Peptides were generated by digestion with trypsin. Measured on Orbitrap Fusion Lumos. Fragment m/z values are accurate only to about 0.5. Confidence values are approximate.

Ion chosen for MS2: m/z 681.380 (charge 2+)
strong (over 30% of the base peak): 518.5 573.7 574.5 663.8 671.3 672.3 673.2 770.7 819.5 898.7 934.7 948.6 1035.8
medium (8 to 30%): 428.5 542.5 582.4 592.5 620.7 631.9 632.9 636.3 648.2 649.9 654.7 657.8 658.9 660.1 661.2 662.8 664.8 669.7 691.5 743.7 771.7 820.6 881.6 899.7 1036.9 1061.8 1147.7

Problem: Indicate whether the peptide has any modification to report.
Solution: No.

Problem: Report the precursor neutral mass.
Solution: Mass (neutral) 1360.745 Da, computed as (m/z − 1.00728) × 2.

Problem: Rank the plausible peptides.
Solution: VVQHQVENPIAK
Confidence: confident
Also possible: nothing close

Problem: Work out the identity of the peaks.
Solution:
y4: 428.5
y9^2: 518.5
y5: 542.5
y10^2: 582.4
b5: 592.5
precursor-H2O^2: 672.3
b6: 691.5
y7: 770.7
y7 iso1: 771.7
b7: 820.6
y8: 898.7
y8 iso1: 899.7
b8: 934.7
y9: 1035.8
y9 iso1: 1036.9